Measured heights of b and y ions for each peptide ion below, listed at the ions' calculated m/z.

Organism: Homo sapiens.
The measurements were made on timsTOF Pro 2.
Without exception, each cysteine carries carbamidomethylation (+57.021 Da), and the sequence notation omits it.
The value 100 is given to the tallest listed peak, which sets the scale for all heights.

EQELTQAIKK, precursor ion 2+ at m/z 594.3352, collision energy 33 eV
    258.108 [68] b2
    275.208 [49] y2
    387.151 [41] b3
    459.329 [57] y4
    500.235 [11] b4
    587.388 [31] y5
    688.435 [47] y6
    800.378 [39] b7
    801.519 [57] y7
    913.463 [6] b8
    930.562 [100] y8
    1041.557 [27] b9
    1058.620 [37] y9

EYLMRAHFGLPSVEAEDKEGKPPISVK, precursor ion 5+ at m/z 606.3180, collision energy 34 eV
    293.113 [18] b2
    320.705 [35] y6++
    347.173 [3] b5++
    406.197 [29] b3
    446.297 [21] y4
    537.238 [19] b4
    541.832 [52] y10++
    543.350 [36] y5
    553.266 [27] b9++
    599.346 [36] y11++
    609.808 [100] b10++
    640.403 [62] y6
    658.334 [54] b11++
    663.867 [28] y12++
    693.339 [84] b5
    699.385 [39] y13++
    701.850 [30] b12++
    751.385 [42] b13++
    763.907 [23] y14++
    768.498 [38] y7
    813.441 [41] y15++
    815.906 [57] b14++
    825.519 [50] y8
    856.957 [28] y16++
    901.435 [40] b7
    905.483 [30] y17++
    954.562 [29] y9
    973.459 [27] b17++
    1048.503 [18] b8
    1105.525 [19] b9
    1197.684 [3] y11

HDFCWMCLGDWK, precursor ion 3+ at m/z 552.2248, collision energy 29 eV
    400.162 [39] b3
    505.241 [28] y4
    560.192 [46] b4
    618.325 [22] y5
    628.256 [34] y9++
    746.271 [19] b5
    778.355 [34] y6
    877.312 [100] b6
    909.396 [38] y7
    1037.343 [25] b7
    1095.475 [24] y8